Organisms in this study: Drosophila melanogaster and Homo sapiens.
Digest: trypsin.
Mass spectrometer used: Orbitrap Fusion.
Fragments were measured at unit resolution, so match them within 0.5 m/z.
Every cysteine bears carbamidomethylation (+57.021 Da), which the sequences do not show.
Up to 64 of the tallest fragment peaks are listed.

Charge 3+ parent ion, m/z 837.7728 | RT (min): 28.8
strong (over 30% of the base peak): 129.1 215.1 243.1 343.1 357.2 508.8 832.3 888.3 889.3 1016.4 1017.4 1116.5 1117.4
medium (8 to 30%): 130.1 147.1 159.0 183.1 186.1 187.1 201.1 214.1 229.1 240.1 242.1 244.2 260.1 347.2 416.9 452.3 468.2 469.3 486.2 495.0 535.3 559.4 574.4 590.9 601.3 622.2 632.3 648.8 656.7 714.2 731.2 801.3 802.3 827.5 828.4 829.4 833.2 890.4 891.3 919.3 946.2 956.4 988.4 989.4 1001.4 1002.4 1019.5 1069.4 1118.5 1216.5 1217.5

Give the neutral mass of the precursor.
Neutral mass: 2510.297 Da; formula: (m/z − 1.00728) × 3.

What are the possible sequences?
VDQMEQKPLLNVDISSLDEPIK
ID confidence: 0.99

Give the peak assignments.
mz,ion
129.1,y1-H2O
147.1,y1
187.1,a2
215.1,b2
242.1,y2-H2O
260.1,y2
343.1,b3
357.2,y3
468.2,y4-H2O
486.2,y4
535.3,b9 2+
601.3,y5
648.8,b11 2+
714.2,y6
731.2,b6
801.3,y7
888.3,y8
889.3,y8 isotope
956.4,b8
1001.4,y9
1002.4,y9 isotope
1019.5,y18 2+
1069.4,b9
1116.5,y10

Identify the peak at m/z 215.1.
You are looking at b2 at m/z 215.1, which corresponds to the first 2 residues (VD), charge 1+.

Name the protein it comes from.
Protein mini spindles (msps, Q9VEZ3, Drosophila melanogaster), residues 1501 to 1522.

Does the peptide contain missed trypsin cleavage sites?
Count: 0.